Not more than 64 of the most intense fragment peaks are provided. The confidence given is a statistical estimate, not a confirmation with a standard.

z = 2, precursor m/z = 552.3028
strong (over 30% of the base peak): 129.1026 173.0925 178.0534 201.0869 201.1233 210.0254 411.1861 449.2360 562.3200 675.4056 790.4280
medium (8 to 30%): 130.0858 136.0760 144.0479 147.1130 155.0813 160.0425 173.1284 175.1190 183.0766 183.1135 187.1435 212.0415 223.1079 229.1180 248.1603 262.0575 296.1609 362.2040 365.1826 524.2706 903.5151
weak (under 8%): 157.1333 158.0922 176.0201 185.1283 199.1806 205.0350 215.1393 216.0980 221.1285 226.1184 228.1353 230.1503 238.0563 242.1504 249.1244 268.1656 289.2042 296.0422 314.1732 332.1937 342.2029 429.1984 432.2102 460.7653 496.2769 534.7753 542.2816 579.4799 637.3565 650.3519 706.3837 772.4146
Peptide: EALDLISNTK (very high, 99%)
Modifications: none
Monoisotopic mass: 1102.5870 Da
Error: +3.7 ppm
Explained intensity: 66%
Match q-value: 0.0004
Organism: Dictyostelium discoideum
Stretches of unproven order: E1-A2
Matched peaks:
147.1130 → y1
248.1603 → y2
362.2040 → y3
449.2360 → y4
562.3200 → y5
675.4056 → y6
790.4280 → y7
903.5151 → y8
201.0869 → b2
314.1732 → b3
429.1984 → b4
542.2816 → b5
129.1026 → y1-H2O
130.0858 → y1-NH3
230.1503 → y2-H2O
432.2102 → y4-NH3
772.4146 → y7-H2O
183.0766 → b2-H2O
296.1609 → b3-H2O
411.1861 → b4-H2O
524.2706 → b5-H2O
637.3565 → b6-H2O
173.0925 → a2
157.1333 → int AL-CO
173.1284 → int IS-CO
183.1135 → int IS-H2O
185.1283 → int AL
201.1233 → int IS
216.0980 → int NT
229.1180 → int LD
342.2029 → int LDL

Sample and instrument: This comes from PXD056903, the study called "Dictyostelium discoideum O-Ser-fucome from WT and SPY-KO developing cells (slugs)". Sample species: Dictyostelium discoideum. Sample conditions: strain: AX3; genotype: wild type; treatment: immunoprecipitation with anti-O-Ser-fucose antibody; extract: anti-FOS immunoprecipitate. The protein sample was treated with trypsin for digestion. MS/MS on Q Exactive Plus, fragmentation by HCD.